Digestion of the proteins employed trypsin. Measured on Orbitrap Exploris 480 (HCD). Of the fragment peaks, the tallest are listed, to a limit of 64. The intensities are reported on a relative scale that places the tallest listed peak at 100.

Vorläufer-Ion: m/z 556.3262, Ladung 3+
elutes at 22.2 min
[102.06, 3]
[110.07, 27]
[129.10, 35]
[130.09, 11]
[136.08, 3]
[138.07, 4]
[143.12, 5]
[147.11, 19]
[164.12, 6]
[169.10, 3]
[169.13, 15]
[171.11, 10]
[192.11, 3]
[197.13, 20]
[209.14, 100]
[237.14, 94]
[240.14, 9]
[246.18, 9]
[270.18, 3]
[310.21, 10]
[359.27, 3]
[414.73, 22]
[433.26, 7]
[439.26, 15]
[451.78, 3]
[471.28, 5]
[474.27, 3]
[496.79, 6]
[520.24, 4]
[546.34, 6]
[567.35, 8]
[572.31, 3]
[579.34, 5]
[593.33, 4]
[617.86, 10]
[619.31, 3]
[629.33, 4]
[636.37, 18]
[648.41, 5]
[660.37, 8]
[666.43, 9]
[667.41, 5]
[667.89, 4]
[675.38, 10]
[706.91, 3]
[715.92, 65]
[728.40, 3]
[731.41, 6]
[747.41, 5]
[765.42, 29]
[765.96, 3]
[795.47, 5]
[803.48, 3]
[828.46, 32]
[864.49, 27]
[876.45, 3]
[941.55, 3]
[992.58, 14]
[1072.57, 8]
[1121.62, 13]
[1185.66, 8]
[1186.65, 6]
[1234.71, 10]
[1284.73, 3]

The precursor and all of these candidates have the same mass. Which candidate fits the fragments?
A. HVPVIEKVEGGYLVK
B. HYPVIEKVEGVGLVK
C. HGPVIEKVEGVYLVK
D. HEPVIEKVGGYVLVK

Pick A, HVPVIEKVEGGYLVK.

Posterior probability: 0.99
Labelled peaks: 209.14: a2, 237.14: b2, 715.92: y13++, 129.10: y1-H2O, 765.42: y7, 864.49: y8, 110.07: imm H, 197.13: int. VP, 147.11: y1, 636.37: y6, 169.13: int. VP-CO, 439.26: int. PVIE, 992.58: y9, 1121.62: y10, 130.09: y1-NH3, 617.86: y11++, 675.38: b6, 1234.71: y11, 310.21: int. PVI, 246.18: y2, 666.43: int. PVIEKV, 567.35: int. PVIEK, 433.26: b4, 546.34: b5, 496.79: y9++, 747.41: y7-H2O, 451.78: b8++, 706.91: y13-H2O++, 136.08: imm Y, 359.27: y3, 102.06: imm E, 803.48: b7